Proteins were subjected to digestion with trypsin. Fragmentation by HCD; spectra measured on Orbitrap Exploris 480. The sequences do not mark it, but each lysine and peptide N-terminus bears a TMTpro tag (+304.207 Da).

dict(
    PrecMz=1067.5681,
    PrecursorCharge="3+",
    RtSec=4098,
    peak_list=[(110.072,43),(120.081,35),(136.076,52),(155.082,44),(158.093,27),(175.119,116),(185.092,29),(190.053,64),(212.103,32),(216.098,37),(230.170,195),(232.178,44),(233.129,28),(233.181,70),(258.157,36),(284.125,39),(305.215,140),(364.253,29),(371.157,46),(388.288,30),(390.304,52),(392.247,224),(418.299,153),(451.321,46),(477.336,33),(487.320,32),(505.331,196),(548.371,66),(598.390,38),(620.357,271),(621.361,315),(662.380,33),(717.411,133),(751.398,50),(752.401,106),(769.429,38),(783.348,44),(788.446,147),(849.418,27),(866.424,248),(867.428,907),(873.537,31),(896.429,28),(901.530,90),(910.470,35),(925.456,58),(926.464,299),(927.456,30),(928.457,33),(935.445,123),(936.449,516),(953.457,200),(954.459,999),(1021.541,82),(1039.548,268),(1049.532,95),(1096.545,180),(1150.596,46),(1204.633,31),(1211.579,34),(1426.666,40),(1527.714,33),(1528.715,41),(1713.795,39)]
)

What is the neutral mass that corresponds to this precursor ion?
In daltons, 3199.682, from (m/z − 1.00728) × 3.

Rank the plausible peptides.
LSPDAIPGKWTSQDSLLGMEFSGR (confidence 99%)

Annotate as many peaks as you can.
175.12,y1
783.35,y7
896.43,y8
1096.55,y10
1211.58,y11
1426.67,y13
1527.71,y14
1713.80,y15
1150.60,y18 2+
418.30,b1
505.33,b2
717.41,b4
788.45,b5
901.53,b6
158.09,y1-NH3
487.32,b2-H2O
390.30,a1
477.34,a2
873.54,a6
120.08,imm. F
305.22,tag ion
1528.72,y14 13C

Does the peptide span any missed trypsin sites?
It contains 1, located after K9.

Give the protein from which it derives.
Fatty acid synthase (FASN, P49327), residues 1583 to 1606.